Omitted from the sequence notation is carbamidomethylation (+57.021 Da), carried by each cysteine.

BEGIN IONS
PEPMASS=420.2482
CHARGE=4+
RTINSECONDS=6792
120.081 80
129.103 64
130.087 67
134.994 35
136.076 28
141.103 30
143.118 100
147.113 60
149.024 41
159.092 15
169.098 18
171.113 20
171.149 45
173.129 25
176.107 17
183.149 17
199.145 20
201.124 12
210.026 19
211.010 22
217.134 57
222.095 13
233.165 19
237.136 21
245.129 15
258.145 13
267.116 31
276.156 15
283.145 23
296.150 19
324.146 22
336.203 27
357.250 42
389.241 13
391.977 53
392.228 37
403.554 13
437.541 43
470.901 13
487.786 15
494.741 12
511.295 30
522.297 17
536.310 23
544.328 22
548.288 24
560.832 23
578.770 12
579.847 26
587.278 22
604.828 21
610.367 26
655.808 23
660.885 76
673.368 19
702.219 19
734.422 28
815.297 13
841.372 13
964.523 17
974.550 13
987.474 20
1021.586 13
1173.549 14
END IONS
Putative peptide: LPFTVVHEREIPLK
Confidence in the match: 99%
PTMs: none
Molecular formula: C79H128N20O20
Calculated mass: 1676.9614 Da
Explained intensity: 39%
Cleavages seen: 9 of 13
Protein: GPI-anchor transamidase component PIGS (Pigs, Q6PD26)
Location: 82-95
Taxon: Mus musculus
Neutral mass: 1676.964 Da
Fragment annotation:
mz,ion
120.081,immonium F
129.103,y1-18
130.087,y1-17
147.113,y1
183.149,a2
336.203,int(VVH)
357.250,y3
391.977,y13^4+
392.228,y13^4+ isotope
403.554,b10^3+
511.295,y8^2+
522.297,y13^3+
560.832,y9^2+
604.828,b10^2+
610.367,y10^2+
660.885,y11^2+
734.422,y12^2+
1021.586,y8
Likely interfering peptide: AVVVHWGPCHFLEK (4+, m/z 420.47): b2 171.113, y2 276.156, y3 389.241, y4 536.310, y5 673.368, y8 987.474, y9 1173.549

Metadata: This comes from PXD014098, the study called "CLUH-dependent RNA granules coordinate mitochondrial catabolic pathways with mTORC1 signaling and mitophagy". The sample comes from Mus musculus. Sample details: material: primary hepatocytes; genotype: liver-specific Cluh knockout. Protease used: trypsin. MS/MS on Q Exactive, fragmentation by HCD.